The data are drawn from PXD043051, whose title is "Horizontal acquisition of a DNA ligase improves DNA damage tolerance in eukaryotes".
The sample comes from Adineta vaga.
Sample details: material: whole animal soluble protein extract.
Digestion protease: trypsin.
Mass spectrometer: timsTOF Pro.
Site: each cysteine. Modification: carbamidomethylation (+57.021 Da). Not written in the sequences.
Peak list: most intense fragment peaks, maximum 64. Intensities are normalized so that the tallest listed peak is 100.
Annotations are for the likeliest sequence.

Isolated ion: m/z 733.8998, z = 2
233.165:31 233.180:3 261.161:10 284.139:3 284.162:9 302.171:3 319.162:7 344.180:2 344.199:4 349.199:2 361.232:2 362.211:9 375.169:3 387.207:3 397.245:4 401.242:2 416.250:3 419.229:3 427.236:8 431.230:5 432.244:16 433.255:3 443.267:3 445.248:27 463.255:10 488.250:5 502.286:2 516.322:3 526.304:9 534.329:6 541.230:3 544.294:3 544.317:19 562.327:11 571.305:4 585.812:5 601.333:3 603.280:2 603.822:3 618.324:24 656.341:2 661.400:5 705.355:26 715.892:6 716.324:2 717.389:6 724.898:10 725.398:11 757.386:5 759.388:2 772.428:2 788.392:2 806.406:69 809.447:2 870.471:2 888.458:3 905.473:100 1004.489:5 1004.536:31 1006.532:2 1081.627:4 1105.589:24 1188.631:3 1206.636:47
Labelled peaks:
* 319.16 = y3
* 432.24 = y4
* 618.32 = y5
* 705.36 = y6
* 806.41 = y7
* 905.47 = y8
* 1004.54 = y9
* 1105.59 = y10
* 1206.64 = y11
* 603.82 = y11^2
* 261.16 = b2
* 362.21 = b3
* 463.26 = b4
* 562.33 = b5
* 661.40 = b6
* 344.18 = y6-H2O^2
* 788.39 = y7-H2O
* 888.46 = y8-NH3
* 544.29 = y10-H2O^2
* 1188.63 = y11-H2O
* 344.20 = b3-H2O
* 445.25 = b4-H2O
* 544.32 = b5-H2O
* 233.17 = a2
* 534.33 = a5
* 724.90 = precursor-H2O^2
* 284.16 = internal TTV-H2O
* 302.17 = internal TTV
* 375.17 = internal TSW
* 401.24 = internal TTVV
* 488.25 = internal TSWL
* 725.40 = precursor-H2O^2 isotope
Ranking:
- FITTVVTSWLDGK 0.99
Calculated monoisotopic mass: 1465.7817 Da
Backbone bonds with an ion: 9 of 12
Neutral mass: 1465.785 Da
Termini: one end was not made by the enzyme